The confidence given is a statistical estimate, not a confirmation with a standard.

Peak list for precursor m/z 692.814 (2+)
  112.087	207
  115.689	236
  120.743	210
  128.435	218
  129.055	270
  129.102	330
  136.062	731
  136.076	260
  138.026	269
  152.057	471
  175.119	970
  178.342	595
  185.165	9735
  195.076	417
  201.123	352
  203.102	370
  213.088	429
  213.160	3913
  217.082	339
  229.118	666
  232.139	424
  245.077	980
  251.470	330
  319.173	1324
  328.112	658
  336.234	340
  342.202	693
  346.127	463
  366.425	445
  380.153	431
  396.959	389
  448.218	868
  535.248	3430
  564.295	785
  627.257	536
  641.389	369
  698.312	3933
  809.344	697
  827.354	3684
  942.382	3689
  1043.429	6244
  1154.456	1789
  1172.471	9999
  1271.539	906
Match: LVETDEYSESGR
Probability correct: 99%
Close rivals: none
Modifications: none
Theoretical neutral mass: 1383.6154 Da
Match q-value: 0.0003
Stretches of unproven order: none
Peak annotations:
175.119,y1 +R
232.139,y2 +G
319.173,y3 +S
448.218,y4 +E
535.248,y5 +S
698.312,y6 +Y
827.354,y7 +E
942.382,y8 +D
1043.429,y9 +T
1172.471,y10 +E
1271.539,y11 +V
213.160,b2 +LV
342.202,b3 +E
809.344,y7-H2O
1154.456,y10-H2O
185.165,a2
201.123,internal-VE-CO
217.082,internal-TD
229.118,internal-VE
245.077,internal-DE
328.112,internal-ETD-H2O
346.127,internal-ETD
112.087,imm(R-NH3)
136.076,imm(Y)

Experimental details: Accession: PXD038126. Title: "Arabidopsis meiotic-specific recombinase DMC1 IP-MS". The sample was prepared from Arabidopsis thaliana. The study searched for regulators of the meiotic recombinase DMC1 stability in Arabidopsis by anti-FLAG immunoprecipitation-mass spectrometry of DMC1-FLAG transgenic plants, with empty-vector (FLAG) plants used to remove background interactors. Candidate interactors were analysed for GO enrichment and DMC1 ubiquitination sites were mapped. Sample conditions: treatment: anti-FLAG immunoprecipitation. Digested with trypsin. Fragmentation was carried out by HCD, with Orbitrap Fusion Lumos as the instrument.